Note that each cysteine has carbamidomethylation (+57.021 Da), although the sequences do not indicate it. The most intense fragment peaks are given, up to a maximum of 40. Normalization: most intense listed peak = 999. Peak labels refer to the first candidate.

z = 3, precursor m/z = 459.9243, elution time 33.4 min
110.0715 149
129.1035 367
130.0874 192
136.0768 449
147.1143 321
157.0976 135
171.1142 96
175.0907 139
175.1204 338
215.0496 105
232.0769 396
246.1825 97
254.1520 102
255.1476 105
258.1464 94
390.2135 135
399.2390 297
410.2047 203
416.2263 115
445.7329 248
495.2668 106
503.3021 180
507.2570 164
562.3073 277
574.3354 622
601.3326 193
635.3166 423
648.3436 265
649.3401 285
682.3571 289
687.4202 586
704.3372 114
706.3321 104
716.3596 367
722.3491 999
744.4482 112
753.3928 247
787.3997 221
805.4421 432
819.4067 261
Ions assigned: 110.0715 immonium H; 129.1035 y1-H2O; 130.0874 y1-NH3; 147.1143 y1; 258.1464 y2-H2O; 399.2390 b3; 445.7329 b8(2+); 495.2668 b9(2+); 682.3571 b6; 753.3928 b7
Proposed peptide: RIEPADAHVLQ[Deamidated]K
Probability: 95%
Mods: deamidation on Q11
Elemental formula: C60H100N18O19
Intensity explained: 22%
Bonds covered: 6 of 11
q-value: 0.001
Organism: Homo sapiens
Observed mass: 1376.751 Da
Residues the ladder does not order: R1-E3, P4-D6, L10-Q11

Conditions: Biological source: Homo sapiens. Peptides were generated by digestion with trypsin. These are HCD spectra acquired on Orbitrap Fusion Lumos.